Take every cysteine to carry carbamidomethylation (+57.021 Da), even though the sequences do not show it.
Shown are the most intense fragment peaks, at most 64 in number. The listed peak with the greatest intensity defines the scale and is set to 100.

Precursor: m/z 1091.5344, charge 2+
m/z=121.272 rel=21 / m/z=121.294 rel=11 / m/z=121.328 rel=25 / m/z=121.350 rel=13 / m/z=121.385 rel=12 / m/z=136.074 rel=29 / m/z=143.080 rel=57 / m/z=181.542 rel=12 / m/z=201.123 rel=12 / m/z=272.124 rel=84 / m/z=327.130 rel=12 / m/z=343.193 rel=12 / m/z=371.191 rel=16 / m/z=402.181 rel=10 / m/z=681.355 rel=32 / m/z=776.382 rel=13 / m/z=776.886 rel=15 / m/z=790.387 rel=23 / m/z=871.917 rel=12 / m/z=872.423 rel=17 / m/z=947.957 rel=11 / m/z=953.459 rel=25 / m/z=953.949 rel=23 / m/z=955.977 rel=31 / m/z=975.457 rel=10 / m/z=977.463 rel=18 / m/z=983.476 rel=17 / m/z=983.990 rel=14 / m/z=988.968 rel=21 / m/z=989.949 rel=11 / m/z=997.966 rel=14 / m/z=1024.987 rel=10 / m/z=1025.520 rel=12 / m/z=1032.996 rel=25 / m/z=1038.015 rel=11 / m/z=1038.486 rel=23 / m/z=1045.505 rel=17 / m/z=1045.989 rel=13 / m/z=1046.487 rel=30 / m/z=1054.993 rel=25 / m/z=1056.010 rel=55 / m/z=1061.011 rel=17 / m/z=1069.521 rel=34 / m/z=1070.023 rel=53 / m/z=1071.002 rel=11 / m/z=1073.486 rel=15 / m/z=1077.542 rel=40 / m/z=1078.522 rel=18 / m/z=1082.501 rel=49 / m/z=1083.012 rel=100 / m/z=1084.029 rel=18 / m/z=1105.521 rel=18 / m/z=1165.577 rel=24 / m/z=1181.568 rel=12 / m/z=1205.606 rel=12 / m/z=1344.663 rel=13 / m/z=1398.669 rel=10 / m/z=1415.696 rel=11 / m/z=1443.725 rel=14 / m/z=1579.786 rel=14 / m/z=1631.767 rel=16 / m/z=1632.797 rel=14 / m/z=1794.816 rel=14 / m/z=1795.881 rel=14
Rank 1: AAEVYGTERQPRTHYYAVA (90%)
Elemental formula: C97H144N28O30 | Theoretical neutral mass: 2181.0603 Da | Bonds covered: 7 of 18 | Precursor neutral mass: 2181.054 Da | Residues whose order the peaks leave open: Y5-E8, P11-A19
Ion assignments: 1083.01: precursor-NH3++; 272.12: b3; 143.08: b2; 1056.01: y18++; 1077.54: y9; 681.36: y11++; 955.98: y16++; 136.07: Y immonium; 1038.49: b18-NH3++; 790.39: b14-NH3++; 988.97: b17-NH3++; 977.46: b9; 1105.52: b10; 872.42: b15-NH3++ isotope; 371.19: b4; 1631.77: y14-NH3; 1344.66: y11-NH3; 871.92: b15-NH3++; 1205.61: y10; 343.19: a4; 327.13: internal YY; 1038.02: b18-H2O++

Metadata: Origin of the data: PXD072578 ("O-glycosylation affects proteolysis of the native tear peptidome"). Species of origin: Homo sapiens. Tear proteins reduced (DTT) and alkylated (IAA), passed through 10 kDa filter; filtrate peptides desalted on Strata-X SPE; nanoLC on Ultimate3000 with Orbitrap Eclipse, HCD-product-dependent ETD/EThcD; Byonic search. Experimental condition: material: tear fluid; extract: endogenous peptides (10 kDa filtrate). No protease digestion was performed before the peptides were measured. Fragmentation by HCD; spectra measured on Orbitrap Eclipse.